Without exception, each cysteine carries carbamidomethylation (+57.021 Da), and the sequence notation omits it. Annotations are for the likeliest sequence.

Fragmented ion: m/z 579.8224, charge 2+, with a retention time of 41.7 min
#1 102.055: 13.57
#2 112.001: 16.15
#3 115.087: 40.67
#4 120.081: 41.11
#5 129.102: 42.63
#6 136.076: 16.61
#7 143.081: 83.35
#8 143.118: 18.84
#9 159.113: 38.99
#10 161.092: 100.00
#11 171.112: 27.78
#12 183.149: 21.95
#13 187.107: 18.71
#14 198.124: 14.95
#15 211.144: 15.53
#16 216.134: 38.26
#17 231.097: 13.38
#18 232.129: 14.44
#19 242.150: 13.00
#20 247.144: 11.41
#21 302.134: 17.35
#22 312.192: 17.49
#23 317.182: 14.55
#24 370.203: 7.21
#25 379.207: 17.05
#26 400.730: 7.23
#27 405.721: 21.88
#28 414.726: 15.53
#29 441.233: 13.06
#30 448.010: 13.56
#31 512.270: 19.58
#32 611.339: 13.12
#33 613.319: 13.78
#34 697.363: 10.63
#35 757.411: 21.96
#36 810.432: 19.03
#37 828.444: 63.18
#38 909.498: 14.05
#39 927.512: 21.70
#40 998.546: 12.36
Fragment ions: 161.092 y2 +AA, 232.129 y3 +A, 216.134 b2 +SK, 317.182 b3 +T, 757.411 b7, 379.207 b7 2+, 828.444 b8 +A, 414.726 b8 2+, 927.512 b9 +V, 998.546 b10 +A, 143.081 y2-H2O, 198.124 b2-H2O, 611.339 b6-NH3, 370.203 b7-H2O 2+, 810.432 b8-H2O, 405.721 b8-H2O 2+, 909.498 b9-H2O, 143.118 int AV-CO, 171.112 int AV, 183.149 int PL-CO, 211.144 int PL, 231.097 int TE, 242.150 int AVA, 302.134 int TEA, 312.192 int TPL, 441.233 int PLTE, 512.270 int PLTEA, 102.055 imm(E)
ID: SKTPLTEAVAAA
Match probability: 99%
Alternative assignments: n/a
Molecular formula: C50H87N13O18; Error: +0.9 ppm; Matched intensity: 72%; Cleavages seen: 6 of 11; Specificity: one end was not made by the enzyme; Order not shown by the fragments: S1-K2, P4-E7

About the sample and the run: Sample organism: Synechococcus elongatus PCC 7942 = FACHB-805. Sample conditions: strain: PCC 7942; material: isolated thylakoid membranes; genotype: wild type; medium: BG11; treatment: growth light (40 µmol photons m-2 s-1); time: 14 days. The proteins were cleaved with trypsin. Instrument: Q Exactive.